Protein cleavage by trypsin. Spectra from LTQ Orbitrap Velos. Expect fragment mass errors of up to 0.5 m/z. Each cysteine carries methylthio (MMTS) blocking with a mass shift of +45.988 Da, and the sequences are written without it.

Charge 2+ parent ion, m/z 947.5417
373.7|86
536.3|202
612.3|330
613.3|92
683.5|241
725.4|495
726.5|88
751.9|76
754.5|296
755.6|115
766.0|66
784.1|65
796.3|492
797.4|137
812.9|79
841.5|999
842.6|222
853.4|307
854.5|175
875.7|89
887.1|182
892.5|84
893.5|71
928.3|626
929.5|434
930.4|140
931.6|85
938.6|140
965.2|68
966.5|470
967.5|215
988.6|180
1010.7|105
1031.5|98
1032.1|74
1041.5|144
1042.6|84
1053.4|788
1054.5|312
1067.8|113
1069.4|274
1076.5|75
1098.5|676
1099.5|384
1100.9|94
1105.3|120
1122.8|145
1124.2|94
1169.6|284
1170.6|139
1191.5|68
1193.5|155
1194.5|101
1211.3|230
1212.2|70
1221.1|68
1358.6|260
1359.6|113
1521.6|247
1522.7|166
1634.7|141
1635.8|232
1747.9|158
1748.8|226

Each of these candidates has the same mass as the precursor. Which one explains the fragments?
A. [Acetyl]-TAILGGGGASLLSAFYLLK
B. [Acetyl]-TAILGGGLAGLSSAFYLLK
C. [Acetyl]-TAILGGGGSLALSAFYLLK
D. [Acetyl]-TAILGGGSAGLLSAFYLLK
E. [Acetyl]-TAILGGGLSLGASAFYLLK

B.

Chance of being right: 0.99
Annotation:
536.3  y4
612.3  b7
613.3  b7 iso1
683.5  y5
725.4  b8
726.5  b8 iso1
754.5  y6
755.6  y6 iso1
784.1  y16 2+
796.3  b9
797.4  b9 iso1
841.5  y7
842.6  y7 iso1
853.4  b10
854.5  b10 iso1
928.3  y8
929.5  y8 iso1
938.6  prec-H2O 2+
966.5  b11
967.5  b11 iso1
1041.5  y9
1042.6  y9 iso1
1053.4  b12
1054.5  b12 iso1
1098.5  y10
1099.5  y10 iso1
1169.6  y11
1170.6  y11 iso1
1193.5  b14-H2O
1194.5  b14-H2O iso1
1358.6  b15
1359.6  b15 iso1
1521.6  b16
1522.7  b16 iso1
1634.7  b17
1747.9  b18